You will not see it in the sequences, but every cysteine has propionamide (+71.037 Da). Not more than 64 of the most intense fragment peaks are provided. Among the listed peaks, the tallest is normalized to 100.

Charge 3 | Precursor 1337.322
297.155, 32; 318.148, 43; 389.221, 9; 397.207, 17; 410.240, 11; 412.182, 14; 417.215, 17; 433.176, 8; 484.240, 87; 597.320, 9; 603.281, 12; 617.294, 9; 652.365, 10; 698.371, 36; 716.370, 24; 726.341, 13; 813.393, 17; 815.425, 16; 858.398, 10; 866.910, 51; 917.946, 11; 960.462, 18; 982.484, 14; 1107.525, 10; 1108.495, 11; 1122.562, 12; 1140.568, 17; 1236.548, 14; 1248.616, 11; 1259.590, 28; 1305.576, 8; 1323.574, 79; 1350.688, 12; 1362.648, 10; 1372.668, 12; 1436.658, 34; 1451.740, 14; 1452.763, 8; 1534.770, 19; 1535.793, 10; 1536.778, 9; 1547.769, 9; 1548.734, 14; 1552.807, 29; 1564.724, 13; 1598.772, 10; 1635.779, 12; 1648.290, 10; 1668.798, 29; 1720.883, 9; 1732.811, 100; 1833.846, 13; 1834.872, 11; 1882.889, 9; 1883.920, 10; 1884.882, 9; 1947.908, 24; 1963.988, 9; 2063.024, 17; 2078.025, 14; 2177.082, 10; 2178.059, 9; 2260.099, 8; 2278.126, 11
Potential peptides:
1) VM(+15.99)AVDALVTSHPLTTPANEVNTPAQISEM(+15.99)FDTISYSK, probability 99%
Mods: oxidation on M2 and oxidation on M29
Theoretical neutral mass: 4008.9337 Da
Intensity explained: 81%
Protein: Aminopeptidase N (ANPEP, P79098)
Location: 440-476
Residues the ladder does not order: V1-A3, D5-A6, T9-H11, P12-L13, P16-A17, N18-E19, E28-M29, Y35-K37
What each peak is: internal PAQ (297.155), b3 (318.148), a4 (389.221), y3 (397.207), internal PAQI (410.240), internal PANE (412.182), b4 (417.215), internal M(+15.99)AVD (433.176), y4 (484.240), y5 (597.320), b6 (603.281), b7-CH4SO (652.365), y6 (698.371), b7 (716.370), y7 (813.393), b8 (815.425), y15-NH3^2+ (858.398), y15^2+ (866.910), y8 (960.462), b19^2+ (982.484), b11-H2O (1122.562), b11 (1140.568), y10 (1236.548), y11-H2O (1305.576), y11 (1323.574), b13 (1350.688), y12-CH4SO (1372.668), y12 (1436.658), b14 (1451.740), b15-H2O (1534.770), b15 (1552.807), y13 (1564.724), y14 (1635.779), b31-NH3^2+ (1648.290), y15-CH4SO (1668.798), b17 (1720.883), y15 (1732.811), y16 (1833.846), y17 (1947.908), b19 (1963.988), b20 (2063.024), b21 (2177.082), b22-H2O (2260.099), b22 (2278.126)

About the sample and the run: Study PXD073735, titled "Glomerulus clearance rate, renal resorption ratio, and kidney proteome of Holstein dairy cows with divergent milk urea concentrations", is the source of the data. In terms of species, the sample is from Bos taurus. Conditions of this sample: strain: German Holstein; material: kidney cortex and medulla; medium: total mixed ration, 15% crude protein. Enzymatic digestion was performed using trypsin. Instrument for these spectra: Q Exactive HF.